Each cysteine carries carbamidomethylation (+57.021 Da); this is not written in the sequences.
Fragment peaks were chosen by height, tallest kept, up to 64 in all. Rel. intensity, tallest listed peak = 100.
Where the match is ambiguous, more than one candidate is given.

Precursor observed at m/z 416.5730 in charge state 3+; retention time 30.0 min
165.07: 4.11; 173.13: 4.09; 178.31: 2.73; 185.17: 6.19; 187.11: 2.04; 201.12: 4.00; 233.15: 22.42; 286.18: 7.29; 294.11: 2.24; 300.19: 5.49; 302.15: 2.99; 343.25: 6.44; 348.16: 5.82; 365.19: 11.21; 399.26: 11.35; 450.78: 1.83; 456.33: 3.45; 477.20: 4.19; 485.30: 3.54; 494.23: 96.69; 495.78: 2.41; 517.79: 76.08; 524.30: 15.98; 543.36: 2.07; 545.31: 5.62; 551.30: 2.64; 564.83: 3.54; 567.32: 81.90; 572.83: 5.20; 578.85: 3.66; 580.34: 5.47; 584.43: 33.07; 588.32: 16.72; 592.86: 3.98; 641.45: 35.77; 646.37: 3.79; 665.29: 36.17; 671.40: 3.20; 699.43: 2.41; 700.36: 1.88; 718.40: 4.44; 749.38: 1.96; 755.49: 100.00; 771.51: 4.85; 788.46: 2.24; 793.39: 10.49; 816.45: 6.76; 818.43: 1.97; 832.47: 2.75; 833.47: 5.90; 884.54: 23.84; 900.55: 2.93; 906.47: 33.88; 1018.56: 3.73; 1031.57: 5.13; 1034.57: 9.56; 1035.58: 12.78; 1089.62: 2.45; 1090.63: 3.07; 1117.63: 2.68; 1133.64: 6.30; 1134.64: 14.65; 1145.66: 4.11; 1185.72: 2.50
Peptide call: SLM(+15.99)ENGKIKVL (99%)
PTMs: oxidation on M3; Molecular formula: C54H98N14O17S; Mass error: +1.3 ppm; Precursor neutral mass: 1246.697 Da
Identified fragments:
173.13	a2
201.12	b2
343.25	z3
348.16	b3
365.19	c3
450.78	y8^2+
456.33	z4
477.20	b4
494.23	c4
517.79	c9^2+
524.30	y9^2+
567.32	c10^2+
572.83	z10^2+
584.43	z5
641.45	z6
665.29	c6
755.49	z7
771.51	y7
793.39	c7
884.54	z8
900.55	y8
906.47	c8
1031.57	z9
1034.57	c9
1133.64	c10
1145.66	z10+1

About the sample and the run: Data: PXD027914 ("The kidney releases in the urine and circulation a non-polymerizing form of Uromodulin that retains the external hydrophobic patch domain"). Sample species: Homo sapiens. Sample details: method: Orbitrap Fusion Lumos, chymotrypsin digest, EThcD. The protease used was chymotrypsin. Acquired with EThcD fragmentation.